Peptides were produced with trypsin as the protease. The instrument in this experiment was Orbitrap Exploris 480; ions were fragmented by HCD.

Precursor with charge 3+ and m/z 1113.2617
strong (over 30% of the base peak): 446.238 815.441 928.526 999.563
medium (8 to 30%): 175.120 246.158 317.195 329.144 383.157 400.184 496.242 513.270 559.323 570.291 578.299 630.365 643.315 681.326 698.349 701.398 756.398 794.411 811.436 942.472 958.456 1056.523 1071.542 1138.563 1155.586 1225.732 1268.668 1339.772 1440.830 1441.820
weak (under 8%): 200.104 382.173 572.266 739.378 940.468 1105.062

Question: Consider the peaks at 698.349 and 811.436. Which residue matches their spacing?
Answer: Difference 113.087, in line with leucine or isoleucine (L/I) (residue mass 113.084).

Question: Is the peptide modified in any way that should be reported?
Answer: No modification to report.

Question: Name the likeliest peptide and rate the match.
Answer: QAEAIGQIMNVISDIADQTNLLALNAAIEAAR (99%)

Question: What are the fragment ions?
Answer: y1 175.120; y2 246.158; y3 317.195; y4 446.238; y5 559.323; y6 630.365; y7 701.398; y8 815.441; y9 928.526; y10 999.563; y12 1225.732; y13 1339.772; y14 1440.830; b2 200.104; b3 329.144; b4 400.184; b5 513.270; b6 570.291; b7 698.349; b8 811.436; b9 942.472; b10 1056.523; b11 1155.586; b12 1268.668; b4-H2O 382.173; b4-NH3 383.157; b5-NH3 496.242; b7-NH3 681.326; b8-NH3 794.411; b11-NH3 1138.563

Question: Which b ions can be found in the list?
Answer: b2, b3, b4, b5, b6, b7, b8, b9, b10, b11 and b12.

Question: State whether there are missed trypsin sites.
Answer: Missed cleavages: none.

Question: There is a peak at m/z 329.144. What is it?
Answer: That peak, m/z 329.144, is b3: the first 3 residues (QAE), charge 1+.